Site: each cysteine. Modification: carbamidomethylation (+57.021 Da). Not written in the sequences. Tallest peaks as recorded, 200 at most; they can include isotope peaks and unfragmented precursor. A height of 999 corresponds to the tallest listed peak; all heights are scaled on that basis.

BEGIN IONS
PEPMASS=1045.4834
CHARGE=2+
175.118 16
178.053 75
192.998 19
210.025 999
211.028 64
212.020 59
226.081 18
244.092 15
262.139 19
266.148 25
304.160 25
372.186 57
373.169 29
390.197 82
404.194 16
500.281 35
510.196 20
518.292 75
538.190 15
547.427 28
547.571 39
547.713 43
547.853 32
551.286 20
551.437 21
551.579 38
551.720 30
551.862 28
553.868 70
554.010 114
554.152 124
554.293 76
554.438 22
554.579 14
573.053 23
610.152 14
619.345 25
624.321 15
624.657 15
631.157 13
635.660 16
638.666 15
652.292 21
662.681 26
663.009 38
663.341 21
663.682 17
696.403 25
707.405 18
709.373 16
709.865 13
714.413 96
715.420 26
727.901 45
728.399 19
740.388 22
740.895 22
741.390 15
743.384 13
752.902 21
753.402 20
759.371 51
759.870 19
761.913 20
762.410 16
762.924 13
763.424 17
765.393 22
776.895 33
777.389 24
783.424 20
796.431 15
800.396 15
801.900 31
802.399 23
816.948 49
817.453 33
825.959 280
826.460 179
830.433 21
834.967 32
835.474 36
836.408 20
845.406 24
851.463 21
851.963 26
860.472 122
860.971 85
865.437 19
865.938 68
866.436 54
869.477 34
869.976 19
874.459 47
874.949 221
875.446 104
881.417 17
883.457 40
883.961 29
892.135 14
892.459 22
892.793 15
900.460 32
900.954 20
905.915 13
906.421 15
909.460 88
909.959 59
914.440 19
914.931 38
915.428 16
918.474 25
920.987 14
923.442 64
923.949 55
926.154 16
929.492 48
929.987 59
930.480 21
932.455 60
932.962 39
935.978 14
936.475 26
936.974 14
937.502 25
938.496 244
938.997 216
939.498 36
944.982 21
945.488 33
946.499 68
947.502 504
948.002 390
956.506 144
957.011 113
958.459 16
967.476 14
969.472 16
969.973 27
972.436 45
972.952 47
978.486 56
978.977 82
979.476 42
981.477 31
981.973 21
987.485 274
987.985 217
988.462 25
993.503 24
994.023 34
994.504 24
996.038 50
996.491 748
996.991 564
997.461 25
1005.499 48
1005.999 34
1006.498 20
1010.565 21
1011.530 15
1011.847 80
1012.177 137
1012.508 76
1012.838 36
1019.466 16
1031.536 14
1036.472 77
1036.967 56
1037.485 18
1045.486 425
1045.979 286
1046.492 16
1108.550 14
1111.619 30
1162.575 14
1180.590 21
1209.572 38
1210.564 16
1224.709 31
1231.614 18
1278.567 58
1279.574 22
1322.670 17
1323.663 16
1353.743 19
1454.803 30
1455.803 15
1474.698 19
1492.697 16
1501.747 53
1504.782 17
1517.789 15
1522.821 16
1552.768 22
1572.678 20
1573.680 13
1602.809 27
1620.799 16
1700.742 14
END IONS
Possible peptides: {"SSS(+79.97)PVTELTARS(+79.97)PVKQDK": "45%", "S(+79.97)SSPVTELTARS(+79.97)PVKQDK": "30%", "SS(+79.97)SPVTELTARS(+79.97)PVKQDK": "20%"}
Positional isomers that this scan does not fully resolve.
Protein match: Serine/arginine repetitive matrix protein 2 (Srrm2, Q8BTI8) | Location: 1066-1083 | Protein's organism: Mus musculus | Neutral mass: 2088.952 Da
Annotation for the leading candidate:
262.139 y2
390.197 y3
518.292 y4
714.413 y6
881.417 y7
1108.550 y9
1322.670 y11
1552.768 y13
776.895 y13++
874.949 y15++
958.459 y16++
538.190 b5
1209.572 b11
1572.678 b14
1700.742 b15
914.931 b16++
972.436 b17++
372.186 y3-H2O
373.169 y3-NH3
500.281 y4-H2O
696.403 y6-H2O
783.424 y7-H3PO4
1010.565 y9-H3PO4
1111.619 y10-H3PO4
1224.709 y11-H3PO4
1353.743 y12-H3PO4
1454.803 y13-H3PO4
727.901 y13-H3PO4++
825.959 y15-H3PO4++
909.460 y16-H3PO4++
244.092 b3-H3PO4
1278.567 b12-H3PO4
1474.698 b14-H3PO4
1602.809 b15-H3PO4
801.900 b15-H3PO4++
865.938 b16-H3PO4++
905.915 b16-H2O++
923.442 b17-H3PO4++
510.196 a5
996.491 precursor-H3PO4++
1036.472 precursor-H2O++
1045.486 precursor++
715.420 y6 M+1
728.399 y13-H3PO4++ M+1
777.389 y13++ M+1
802.399 b15-H3PO4++ M+1
826.460 y15-H3PO4++ M+1
866.436 b16-H3PO4++ M+1
875.446 y15++ M+1
906.421 b16-H2O++ M+1
909.959 y16-H3PO4++ M+1
915.428 b16++ M+1
923.949 b17-H3PO4++ M+1
972.952 b17++ M+1
996.991 precursor-H3PO4++ M+1
1036.967 precursor-H2O++ M+1
1037.485 precursor-H2O++ M+2
1045.979 precursor++ M+1
1046.492 precursor++ M+2
1210.564 b11 M+1
1279.574 b12-H3PO4 M+1
1323.663 y11 M+1
1455.803 y13-H3PO4 M+1
1573.680 b14 M+1

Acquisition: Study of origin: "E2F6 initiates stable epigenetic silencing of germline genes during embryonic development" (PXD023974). The sample was obtained from Mus musculus. MS instrument: Q Exactive Plus.